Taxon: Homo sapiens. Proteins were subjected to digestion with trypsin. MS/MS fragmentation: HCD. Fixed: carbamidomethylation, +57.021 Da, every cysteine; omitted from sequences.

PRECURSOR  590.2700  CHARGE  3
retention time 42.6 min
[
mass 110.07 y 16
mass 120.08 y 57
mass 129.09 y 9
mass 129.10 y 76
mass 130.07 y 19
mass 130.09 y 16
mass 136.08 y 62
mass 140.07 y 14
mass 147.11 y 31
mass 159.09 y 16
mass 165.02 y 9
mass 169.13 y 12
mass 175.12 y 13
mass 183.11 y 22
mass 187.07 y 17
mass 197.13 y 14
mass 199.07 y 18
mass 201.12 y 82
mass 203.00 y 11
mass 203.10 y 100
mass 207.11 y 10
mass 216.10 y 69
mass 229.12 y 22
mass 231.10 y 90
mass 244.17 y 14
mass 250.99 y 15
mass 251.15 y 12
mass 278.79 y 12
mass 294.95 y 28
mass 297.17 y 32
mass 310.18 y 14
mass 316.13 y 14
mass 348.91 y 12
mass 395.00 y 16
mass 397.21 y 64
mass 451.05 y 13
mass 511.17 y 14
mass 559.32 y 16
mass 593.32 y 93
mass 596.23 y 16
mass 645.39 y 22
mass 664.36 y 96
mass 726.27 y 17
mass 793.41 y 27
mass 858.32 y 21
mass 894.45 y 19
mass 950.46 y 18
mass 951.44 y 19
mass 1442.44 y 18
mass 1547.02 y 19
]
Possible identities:
- TESQWENTEAPVSYK 0.99
Formula: C77H113N19O29
Monoisotopic mass: 1767.7952 Da
Precursor error: -3.9 ppm
Cleavages seen: 8 of 14
Organism: Homo sapiens
Order not shown by the fragments: T1-E2, S3-N7, P11-V12
Ion assignments: 147.11 (y1), 310.18 (y2), 397.21 (y3), 593.32 (y5), 297.17 (y5^2+), 664.36 (y6), 793.41 (y7), 894.45 (y8), 231.10 (b2), 129.10 (y1-H2O), 130.09 (y1-NH3), 858.32 (b7-NH3), 203.10 (a2), 169.13 (PV-CO internal), 197.13 (PV internal), 216.10 (SQ internal), 316.13 (WE internal), 136.08 (Imm-Y), 159.09 (Imm-W)